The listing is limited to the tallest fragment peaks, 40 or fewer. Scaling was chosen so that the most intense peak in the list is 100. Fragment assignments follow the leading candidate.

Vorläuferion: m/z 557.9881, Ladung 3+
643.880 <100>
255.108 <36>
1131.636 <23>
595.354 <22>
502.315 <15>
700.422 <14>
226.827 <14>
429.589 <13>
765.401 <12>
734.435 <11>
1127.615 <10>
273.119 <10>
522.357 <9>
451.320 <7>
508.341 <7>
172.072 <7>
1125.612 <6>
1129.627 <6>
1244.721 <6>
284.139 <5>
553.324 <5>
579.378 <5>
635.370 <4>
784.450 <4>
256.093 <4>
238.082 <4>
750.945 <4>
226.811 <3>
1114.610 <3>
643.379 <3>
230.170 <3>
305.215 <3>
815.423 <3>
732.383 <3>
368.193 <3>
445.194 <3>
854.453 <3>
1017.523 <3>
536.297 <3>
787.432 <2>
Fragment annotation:
643.88  y8++
255.11  b3-H2O
595.35  y7++
502.32  y6++
700.42  y9++
765.40  internal PWLRPD
734.44  y4
273.12  b3
522.36  y2
451.32  y1
172.07  b2
284.14  internal PW
553.32  internal PWLR
635.37  y8-NH3++
256.09  b3-NH3
750.95  y10++
305.22  tag ion
368.19  b4-H2O
Top hit: NGTLPWLRPDAK[TMTpro] - very strong
Modified residues: a TMTpro tag on K12; Elemental formula: C70[13C]7H123N19[15N]2O20; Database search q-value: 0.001; Measured neutral mass: 1670.942 Da; Residues whose order the peaks leave open: N1-G2, L7-R8, P9-D10

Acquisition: Digestion: trypsin. Data were collected on Orbitrap Fusion Lumos.